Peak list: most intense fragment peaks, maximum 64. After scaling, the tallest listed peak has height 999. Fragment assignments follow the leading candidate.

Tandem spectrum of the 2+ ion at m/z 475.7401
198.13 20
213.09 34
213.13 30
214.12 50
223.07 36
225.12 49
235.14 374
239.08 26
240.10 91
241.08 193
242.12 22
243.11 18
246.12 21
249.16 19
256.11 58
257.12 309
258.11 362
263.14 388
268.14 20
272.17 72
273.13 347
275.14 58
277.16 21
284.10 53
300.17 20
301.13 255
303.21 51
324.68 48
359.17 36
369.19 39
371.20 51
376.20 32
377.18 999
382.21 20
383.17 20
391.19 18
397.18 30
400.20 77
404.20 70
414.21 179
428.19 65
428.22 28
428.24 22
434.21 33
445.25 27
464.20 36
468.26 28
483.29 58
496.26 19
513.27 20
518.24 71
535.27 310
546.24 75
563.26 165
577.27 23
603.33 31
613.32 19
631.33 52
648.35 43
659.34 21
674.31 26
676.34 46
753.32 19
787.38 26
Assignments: b3 at 377.18, b2 at 263.14, a2 at 235.14, y2-NH3 at 258.11, int. NW-CO at 273.13, a4 at 535.27, y2-H2O at 257.12, int. NW at 301.13, int. NWI at 414.21, b4 at 563.26, int. VNW at 400.20, b4-NH3 at 546.24, int. WI-CO at 272.17, y2 at 275.14, y3-NH3 at 371.20, int. VN at 214.12, b5 at 676.34, a5 at 648.35, b3-H2O at 359.17, b6-NH3 at 787.38, int. WI at 300.17
Assignment: YVNWIQQ (70%)
Neutral mass: 949.466 Da

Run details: The sample was prepared from Mus musculus. Protease for the digest: trypsin. The peptides were measured on impact II.